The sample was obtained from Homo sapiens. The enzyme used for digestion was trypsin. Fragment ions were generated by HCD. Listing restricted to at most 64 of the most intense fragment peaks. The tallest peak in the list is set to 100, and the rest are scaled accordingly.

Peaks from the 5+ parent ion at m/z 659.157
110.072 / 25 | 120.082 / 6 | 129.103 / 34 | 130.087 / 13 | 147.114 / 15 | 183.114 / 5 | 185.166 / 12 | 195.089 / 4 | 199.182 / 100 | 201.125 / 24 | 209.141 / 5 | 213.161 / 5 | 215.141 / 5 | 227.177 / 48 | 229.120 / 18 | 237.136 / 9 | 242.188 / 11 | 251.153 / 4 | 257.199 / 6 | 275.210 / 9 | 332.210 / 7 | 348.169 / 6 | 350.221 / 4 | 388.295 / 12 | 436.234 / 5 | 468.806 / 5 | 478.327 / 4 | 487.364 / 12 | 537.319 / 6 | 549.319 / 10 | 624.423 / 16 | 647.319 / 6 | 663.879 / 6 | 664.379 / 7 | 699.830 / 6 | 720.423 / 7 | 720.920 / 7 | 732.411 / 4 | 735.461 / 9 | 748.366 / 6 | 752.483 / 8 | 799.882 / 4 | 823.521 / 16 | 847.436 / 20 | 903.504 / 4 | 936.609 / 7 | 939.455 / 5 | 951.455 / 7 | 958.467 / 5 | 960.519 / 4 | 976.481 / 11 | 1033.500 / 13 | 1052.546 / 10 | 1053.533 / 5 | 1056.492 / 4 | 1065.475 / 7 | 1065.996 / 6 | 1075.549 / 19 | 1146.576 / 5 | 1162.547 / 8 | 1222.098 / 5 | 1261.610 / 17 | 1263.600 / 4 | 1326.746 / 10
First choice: LLVESLFRDLDADGNGHLSSSELAQHVLKK, probability 90%
Modified residues: none | Molecular formula: C144H235N41O47 | Matched intensity: 72% | Cleavages seen: 12 of 29 | Organism: Homo sapiens
Annotation: 147.11 y1 | 275.21 y2 | 388.30 y3 | 487.36 y4 | 624.42 y5 | 752.48 y6 | 823.52 y7 | 936.61 y8 | 468.81 y8^2 | 1326.75 y12 | 663.88 y12^2 | 720.42 y13^2 | 1053.53 y20^2 | 227.18 b2 | 847.44 b24^3 | 129.10 y1-H2O | 130.09 y1-NH3 | 257.20 y2-H2O | 735.46 y6-NH3 | 199.18 a2 | 183.11 int(SL-H2O) | 185.17 int(LV-CO) | 195.09 int(GH) | 201.13 int(SL) | 209.14 int(HV-CO) | 213.16 int(LV) | 229.12 int(VE) | 237.14 int(HV) | 242.19 int(LK) | 251.15 int(HL) | 350.22 int(HVL) | 436.23 int(AQHV) | 110.07 Imm-H | 120.08 Imm-F | 664.38 y12^2 13C | 720.92 y13^2 13C